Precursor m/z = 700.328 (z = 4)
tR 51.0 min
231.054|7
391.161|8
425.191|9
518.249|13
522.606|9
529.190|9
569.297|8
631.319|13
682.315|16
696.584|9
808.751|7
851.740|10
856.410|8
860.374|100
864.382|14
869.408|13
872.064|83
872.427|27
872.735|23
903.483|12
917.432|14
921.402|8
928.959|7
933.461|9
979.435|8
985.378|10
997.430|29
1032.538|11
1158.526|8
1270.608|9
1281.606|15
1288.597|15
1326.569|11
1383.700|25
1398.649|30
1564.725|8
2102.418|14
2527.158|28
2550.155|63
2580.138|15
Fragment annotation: 860.374: y8; 997.430: y9; 1288.597: y11; 1564.725: y13; 2527.158: y21; 872.064: y22(3+); 979.435: y9-H2O
Rank 1: AISSNM[Oxidation]REDITYLYKHPEGSDAER, 90%
Chemical formula: C118H184N34O43S
Theoretical neutral mass: 2797.2977 Da
Intensity explained: 37%
Bonds covered: 6 of 23
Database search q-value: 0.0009
Protein: Protein-glutamine gamma-glutamyltransferase K (TGM1, P22735)
Position in protein: 531-554
Organism: Homo sapiens
Order not shown by the fragments: A1-I2, S4-T11, Y12-L13, Y14-K15, P17-R24

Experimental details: Organism of origin: Homo sapiens. Recorded for this sample: material: esophageal biopsy. Digestion protease: trypsin. The measurements were made on timsTOF Pro 2.